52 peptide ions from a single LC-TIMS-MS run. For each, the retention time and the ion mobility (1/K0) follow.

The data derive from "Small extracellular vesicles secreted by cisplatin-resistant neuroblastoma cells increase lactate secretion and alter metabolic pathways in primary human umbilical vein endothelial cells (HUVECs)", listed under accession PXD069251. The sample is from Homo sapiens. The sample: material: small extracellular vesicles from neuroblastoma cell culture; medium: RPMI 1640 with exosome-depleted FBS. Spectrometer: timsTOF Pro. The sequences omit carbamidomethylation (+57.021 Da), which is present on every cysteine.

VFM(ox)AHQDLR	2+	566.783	12.1	0.908
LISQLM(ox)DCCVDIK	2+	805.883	31.0	1.058
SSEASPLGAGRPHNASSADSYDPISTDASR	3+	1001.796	22.5	1.017
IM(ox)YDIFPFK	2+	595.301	45.0	0.926
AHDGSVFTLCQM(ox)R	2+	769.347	21.3	0.991
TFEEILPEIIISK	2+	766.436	51.4	1.035
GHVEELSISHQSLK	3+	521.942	16.5	0.836
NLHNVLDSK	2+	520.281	13.6	0.885
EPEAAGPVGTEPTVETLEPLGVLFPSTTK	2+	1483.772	56.0	1.384
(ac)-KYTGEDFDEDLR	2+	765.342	26.4	1.007
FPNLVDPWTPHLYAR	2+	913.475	44.6	1.157
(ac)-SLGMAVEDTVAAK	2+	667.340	35.5	0.957
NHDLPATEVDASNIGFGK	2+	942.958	29.7	1.130
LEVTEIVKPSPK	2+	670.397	24.0	1.015
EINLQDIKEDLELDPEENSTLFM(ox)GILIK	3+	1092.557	57.6	1.066
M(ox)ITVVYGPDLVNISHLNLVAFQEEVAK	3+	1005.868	55.5	1.093
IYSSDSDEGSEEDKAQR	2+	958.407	10.1	1.091
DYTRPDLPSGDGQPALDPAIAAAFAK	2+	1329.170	44.4	1.312
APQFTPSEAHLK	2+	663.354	18.8	0.955
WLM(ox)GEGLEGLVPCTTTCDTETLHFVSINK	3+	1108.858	49.0	1.075
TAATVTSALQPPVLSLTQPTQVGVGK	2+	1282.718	46.1	1.333
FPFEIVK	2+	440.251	38.1	0.801
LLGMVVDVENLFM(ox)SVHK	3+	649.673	55.7	0.886
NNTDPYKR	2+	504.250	8.9	0.833
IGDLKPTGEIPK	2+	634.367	20.5	0.965
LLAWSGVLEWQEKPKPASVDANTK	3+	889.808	38.7	1.087
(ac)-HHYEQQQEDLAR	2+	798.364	11.4	1.036
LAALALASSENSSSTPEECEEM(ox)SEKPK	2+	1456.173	25.8	1.401
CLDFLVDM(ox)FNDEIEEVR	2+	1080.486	54.3	1.192
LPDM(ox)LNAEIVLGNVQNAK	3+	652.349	42.7	0.962
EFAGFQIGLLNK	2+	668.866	45.4	0.954
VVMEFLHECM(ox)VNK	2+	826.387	28.4	1.088
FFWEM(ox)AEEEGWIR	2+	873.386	48.3	1.086
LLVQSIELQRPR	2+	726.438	29.0	1.024
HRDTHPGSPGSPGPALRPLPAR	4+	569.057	13.6	0.895
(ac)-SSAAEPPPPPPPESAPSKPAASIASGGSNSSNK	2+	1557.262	24.0	1.371
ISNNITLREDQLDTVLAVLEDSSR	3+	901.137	54.0	1.005
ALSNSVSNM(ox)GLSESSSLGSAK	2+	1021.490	23.9	1.169
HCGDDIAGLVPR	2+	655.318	25.6	0.951
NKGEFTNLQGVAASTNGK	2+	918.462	21.0	1.097
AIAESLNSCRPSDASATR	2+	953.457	16.3	1.138
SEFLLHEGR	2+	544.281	18.9	0.870
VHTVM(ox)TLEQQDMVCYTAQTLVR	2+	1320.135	36.9	1.317
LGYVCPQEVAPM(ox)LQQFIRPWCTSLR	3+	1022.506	53.5	1.038
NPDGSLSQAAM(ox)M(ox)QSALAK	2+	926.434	22.4	1.112
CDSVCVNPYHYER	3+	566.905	20.3	0.862
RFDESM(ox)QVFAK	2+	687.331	18.0	0.975
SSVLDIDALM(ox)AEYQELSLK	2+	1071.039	53.7	1.208
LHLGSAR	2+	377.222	11.8	0.761
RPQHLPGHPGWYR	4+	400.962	12.2	0.764
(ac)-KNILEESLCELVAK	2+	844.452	49.3	1.091
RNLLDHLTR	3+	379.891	17.2	0.741